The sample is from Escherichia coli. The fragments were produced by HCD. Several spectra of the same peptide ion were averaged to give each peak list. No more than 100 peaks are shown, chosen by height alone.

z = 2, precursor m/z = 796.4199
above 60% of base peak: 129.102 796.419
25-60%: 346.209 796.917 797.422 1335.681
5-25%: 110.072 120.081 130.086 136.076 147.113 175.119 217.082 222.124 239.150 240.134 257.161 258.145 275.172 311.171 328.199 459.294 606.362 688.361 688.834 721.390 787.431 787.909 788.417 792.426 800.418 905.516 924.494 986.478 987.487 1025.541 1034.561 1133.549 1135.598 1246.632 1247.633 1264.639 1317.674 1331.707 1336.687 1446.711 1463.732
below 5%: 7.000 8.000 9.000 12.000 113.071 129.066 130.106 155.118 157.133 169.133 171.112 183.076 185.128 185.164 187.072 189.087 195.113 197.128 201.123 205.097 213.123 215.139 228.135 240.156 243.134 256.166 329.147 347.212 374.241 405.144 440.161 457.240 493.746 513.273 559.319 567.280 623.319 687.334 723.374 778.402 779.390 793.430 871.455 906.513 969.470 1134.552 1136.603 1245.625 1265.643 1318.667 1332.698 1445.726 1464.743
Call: KQAETEIADFIAQK
Probability: 0.99
Chemical formula: C70H114N18O24
Calculated mass: 1590.8253 Da
What each peak is:
| m/z | ion |
|---|---|
| 147.113 | y1 |
| 275.172 | y2 |
| 346.209 | y3 |
| 459.294 | y4 |
| 606.362 | y5 |
| 721.390 | y6 |
| 792.426 | y7 |
| 905.516 | y8 |
| 1034.561 | y9 |
| 1135.598 | y10 |
| 1264.639 | y11 |
| 1335.681 | y12 |
| 1463.732 | y13 |
| 257.161 | b2 |
| 328.199 | b3 |
| 457.240 | b4 |
| 687.334 | b6 |
| 800.418 | b7 |
| 871.455 | b8 |
| 986.478 | b9 |
| 493.746 | b9²⁺ |
| 1133.549 | b10 |
| 567.280 | b10²⁺ |
| 1246.632 | b11 |
| 1317.674 | b12 |
| 1445.726 | b13 |
| 723.374 | b13²⁺ |
| 129.102 | y1-H2O |
| 130.086 | y1-NH3 |
| 258.145 | y2-NH3 |
| 1446.711 | y13-NH3 |
| 239.150 | b2-H2O |
| 240.134 | b2-NH3 |
| 311.171 | b3-NH3 |
| 787.909 | prec-NH3²⁺ |
| 796.419 | prec²⁺ |
| 157.133 | int. IA-CO |
| 185.128 | int. IA |
| 187.072 | int. AD |
| 215.139 | int. EI-CO |
| 243.134 | int. EI |
| 329.147 | int. QAE |
| 120.081 | Imm-F |
| 130.106 | y1-H2O iso1 |
| 240.156 | b2-H2O iso1 |
| 347.212 | y3 iso1 |
| 788.417 | prec-NH3²⁺ iso1 |
| 793.430 | y7 iso1 |
| 796.917 | prec²⁺ iso1 |
| 797.422 | prec²⁺ iso2 |
| 906.513 | y8 iso1 |
| 987.487 | b9 iso1 |
| 1134.552 | b10 iso1 |
| 1136.603 | y10 iso1 |
| 1247.633 | b11 iso1 |
| 1265.643 | y11 iso1 |
| 1318.667 | b12 iso1 |
| 1336.687 | y12 iso1 |
| 1464.743 | y13 iso1 |